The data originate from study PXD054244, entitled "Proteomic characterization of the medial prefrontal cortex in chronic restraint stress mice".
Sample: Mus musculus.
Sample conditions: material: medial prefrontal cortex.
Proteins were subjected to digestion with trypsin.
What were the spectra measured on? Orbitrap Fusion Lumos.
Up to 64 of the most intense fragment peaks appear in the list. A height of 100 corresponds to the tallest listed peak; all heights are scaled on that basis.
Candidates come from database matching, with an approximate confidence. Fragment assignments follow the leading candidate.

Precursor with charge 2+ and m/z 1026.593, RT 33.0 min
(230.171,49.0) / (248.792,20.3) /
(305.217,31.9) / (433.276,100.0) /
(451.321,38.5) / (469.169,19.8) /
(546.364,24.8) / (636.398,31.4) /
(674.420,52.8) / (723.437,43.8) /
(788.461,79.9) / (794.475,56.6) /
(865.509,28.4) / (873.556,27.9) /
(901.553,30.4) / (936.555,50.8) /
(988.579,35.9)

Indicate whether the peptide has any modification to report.
Yes, the peptide is modified: a TMTpro tag on the N-terminus and a TMTpro tag on K15.

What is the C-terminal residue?
Residue: lysine (K).

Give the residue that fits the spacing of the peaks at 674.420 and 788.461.
Gap: 114.041 | Match: asparagine (N) | Residue mass: 114.043

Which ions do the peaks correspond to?
b1 433.276 | b4 788.461 | y6 794.475 | b3 674.420 | y8 936.555 | y5 723.437 | y1 451.321 | b6 988.579 | cleaved tag 305.217 | y4 636.398 | b5 901.553 | y7 865.509 | a5 873.556 | b2 546.364

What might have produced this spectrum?
[+304.2071]-QLQNISQAAASGGAK[+304.2071]
Posterior probability: 99%